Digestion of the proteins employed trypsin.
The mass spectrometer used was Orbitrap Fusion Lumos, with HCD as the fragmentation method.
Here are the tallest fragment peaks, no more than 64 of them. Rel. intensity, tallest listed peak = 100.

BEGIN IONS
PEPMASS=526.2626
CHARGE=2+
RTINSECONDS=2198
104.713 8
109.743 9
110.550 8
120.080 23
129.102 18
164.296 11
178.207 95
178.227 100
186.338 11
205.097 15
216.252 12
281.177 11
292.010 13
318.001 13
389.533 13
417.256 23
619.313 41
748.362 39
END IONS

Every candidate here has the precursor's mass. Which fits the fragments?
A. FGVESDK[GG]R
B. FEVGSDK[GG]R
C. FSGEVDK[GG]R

Option A.

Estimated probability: 0.99
What each peak is: 120.080 -> imm(F), 205.097 -> b2+, 417.256 -> y2+, 619.313 -> y4+, 748.362 -> y5+